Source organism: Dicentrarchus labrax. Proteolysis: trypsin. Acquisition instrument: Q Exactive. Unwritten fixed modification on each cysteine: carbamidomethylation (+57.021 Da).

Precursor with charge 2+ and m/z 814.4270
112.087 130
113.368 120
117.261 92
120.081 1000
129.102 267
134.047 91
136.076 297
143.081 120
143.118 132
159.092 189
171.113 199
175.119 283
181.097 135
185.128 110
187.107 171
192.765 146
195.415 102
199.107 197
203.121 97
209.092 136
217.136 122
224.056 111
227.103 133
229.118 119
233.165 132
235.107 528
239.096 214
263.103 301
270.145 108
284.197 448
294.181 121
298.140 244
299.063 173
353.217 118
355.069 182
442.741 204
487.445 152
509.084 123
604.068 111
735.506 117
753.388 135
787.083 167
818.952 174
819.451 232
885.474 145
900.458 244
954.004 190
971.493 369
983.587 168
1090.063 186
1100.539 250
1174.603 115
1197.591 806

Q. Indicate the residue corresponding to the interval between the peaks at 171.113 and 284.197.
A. The two peaks differ by 113.084; this matches leucine or isoleucine (L/I), residue mass 113.084.

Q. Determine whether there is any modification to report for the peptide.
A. Nope.

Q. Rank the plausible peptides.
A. LGLFPEAFSSIQYR
Posterior probability: 99%

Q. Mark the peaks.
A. 175.119 [y1], 753.388 [y6], 900.458 [y7], 971.493 [y8], 1100.539 [y9], 1197.591 [y10], 171.113 [b2], 284.197 [b3], 143.118 [a2], 298.140 [internal-PEA], 112.087 [R-NH3 immonium], 120.081 [F immonium], 136.076 [Y immonium]

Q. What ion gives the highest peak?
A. m/z 120.081 = F immonium; the immonium ion of phenylalanine.